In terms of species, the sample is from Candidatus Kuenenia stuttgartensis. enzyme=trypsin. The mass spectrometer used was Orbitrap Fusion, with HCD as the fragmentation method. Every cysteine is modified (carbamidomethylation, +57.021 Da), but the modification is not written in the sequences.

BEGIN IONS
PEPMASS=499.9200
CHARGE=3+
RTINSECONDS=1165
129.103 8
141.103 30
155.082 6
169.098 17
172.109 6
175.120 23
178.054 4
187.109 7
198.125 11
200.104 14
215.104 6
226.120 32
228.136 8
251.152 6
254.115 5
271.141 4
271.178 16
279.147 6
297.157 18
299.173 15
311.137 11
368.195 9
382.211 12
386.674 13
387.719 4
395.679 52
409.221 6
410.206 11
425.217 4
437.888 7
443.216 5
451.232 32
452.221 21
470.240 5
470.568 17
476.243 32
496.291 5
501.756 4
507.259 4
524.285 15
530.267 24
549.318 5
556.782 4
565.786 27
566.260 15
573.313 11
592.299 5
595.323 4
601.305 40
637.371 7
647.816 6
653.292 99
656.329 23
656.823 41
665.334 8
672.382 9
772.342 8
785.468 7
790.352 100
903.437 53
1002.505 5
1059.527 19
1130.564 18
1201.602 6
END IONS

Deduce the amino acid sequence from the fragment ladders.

Precursor neutral mass is 1496.738 Da (m/z 499.9200, charge state 3+).

y series, C-terminal residue first, counted from water plus a proton (19.018):
y1 175.120: +156.102 = R
y3 451.232: +276.112 = possibly E + F (order not shown)
y4 566.260: +115.028 = D
y5 653.292: +87.032 = S
y6 790.352: +137.060 = H
y7 903.437: +113.085 = L/I
y8 1002.505: +99.068 = V
y9 1059.527: +57.022 = G
y10 1130.564: +71.037 = A
y11 1201.602: +71.038 = A
MH+ exceeds the last y ion by 296.14, corresponding to an unresolved gap

b ladder as read from the N-terminus, with a proton (1.007) as the base:
b2 169.098: +168.091 = possibly A + P (order not shown)
b3 297.157: +128.059 = Q
b4 368.195: +71.038 = A
b? 595.323: +227.128 = possibly A + R, or L/I + N, or Q + V (order not shown)

The steps fix [gap 168.091]QAAGVLHSD[gap 276.112]R, where a mass stands for residues that they leave open. Read L as L or I.

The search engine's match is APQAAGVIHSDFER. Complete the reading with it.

AP weighs 168.090, for the gap of 168.091.
FE weighs 276.111, for the gap of 276.112.
Whole peptide: calculated 1496.737 Da, measured 1496.738.

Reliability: secure
Peak annotations: 175.120 is y1, 451.232 is y3, 226.120 is y3 2+, 566.260 is y4, 653.292 is y5, 790.352 is y6, 395.679 is y6 2+, 903.437 is y7, 452.221 is y7 2+, 1002.505 is y8, 501.756 is y8 2+, 1059.527 is y9, 530.267 is y9 2+, 1130.564 is y10, 565.786 is y10 2+, 1201.602 is y11, 601.305 is y11 2+, 665.334 is y12 2+, 476.243 is y13 3+, 169.098 is b2, 297.157 is b3, 368.195 is b4, 595.323 is b7, 772.342 is y6-H2O, 386.674 is y6-H2O 2+, 443.216 is y7-H2O 2+, 556.782 is y10-H2O 2+, 592.299 is y11-H2O 2+, 656.329 is y12-H2O 2+, 656.823 is y12-NH3 2+, 279.147 is b3-H2O, 141.103 is a2, 172.109 is internal QA-CO, 200.104 is internal QA, 228.136 is internal AGV, 251.152 is internal IH, 271.141 is internal QAA, 299.173 is internal AAGV, 425.217 is internal PQAAG, 524.285 is internal PQAAGV